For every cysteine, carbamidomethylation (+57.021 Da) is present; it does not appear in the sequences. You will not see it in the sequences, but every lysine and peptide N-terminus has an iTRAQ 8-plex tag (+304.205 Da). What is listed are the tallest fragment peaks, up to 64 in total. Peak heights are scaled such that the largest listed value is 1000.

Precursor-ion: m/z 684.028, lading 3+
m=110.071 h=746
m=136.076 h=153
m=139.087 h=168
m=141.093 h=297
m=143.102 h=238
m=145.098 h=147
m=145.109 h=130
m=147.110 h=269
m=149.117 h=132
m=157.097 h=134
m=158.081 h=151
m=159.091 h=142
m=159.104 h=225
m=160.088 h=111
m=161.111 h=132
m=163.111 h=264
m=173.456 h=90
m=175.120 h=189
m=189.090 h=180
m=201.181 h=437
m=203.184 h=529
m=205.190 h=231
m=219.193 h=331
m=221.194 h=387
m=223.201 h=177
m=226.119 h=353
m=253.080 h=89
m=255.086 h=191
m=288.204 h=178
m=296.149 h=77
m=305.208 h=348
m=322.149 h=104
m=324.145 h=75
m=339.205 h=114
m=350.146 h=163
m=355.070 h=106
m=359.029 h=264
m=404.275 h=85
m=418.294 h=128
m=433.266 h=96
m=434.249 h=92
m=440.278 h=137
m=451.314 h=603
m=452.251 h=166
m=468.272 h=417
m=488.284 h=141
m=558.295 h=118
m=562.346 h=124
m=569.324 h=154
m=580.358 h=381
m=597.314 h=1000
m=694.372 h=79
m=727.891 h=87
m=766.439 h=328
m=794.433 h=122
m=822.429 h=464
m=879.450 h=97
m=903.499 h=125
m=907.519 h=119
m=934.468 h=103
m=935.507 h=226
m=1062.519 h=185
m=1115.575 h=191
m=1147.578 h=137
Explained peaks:
y1: 451.314
y2: 580.358
y3: 766.439
y4: 903.499
y4^2: 452.251
y6: 1115.575
y6^2: 558.295
b1: 468.272
b2: 597.314
b3: 694.372
b4: 822.429
b5: 935.507
b7: 1147.578
y2-18: 562.346
a1: 440.278
a2: 569.324
a4: 794.433
a5: 907.519
int(PQ): 226.119
int(HW-28): 296.149
int(HW): 324.145
int(PDH): 350.146
immonium H: 110.071
immonium Y: 136.076
immonium W: 159.091
Likeliest peptide: YEPQLPDHWEK [almost certain]
Share of listed intensity explained: 47%
Backbone bonds with an ion: 9 of 10
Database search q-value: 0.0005
Precursor neutral mass: 2049.062 Da

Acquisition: Derived from Sus scrofa domesticus. Experimental condition: run type: fraction series; strain: Duroc x Landrace x Large White crossbred; material: longissimus dorsi skeletal muscle; multiplexed diets: control (1.31% lysine), lysine deficiency (0.83% lysine), lysine rescue, pooled reference; fraction: 10. For digestion, trypsin was used. Run on Orbitrap Fusion, fragmented with HCD.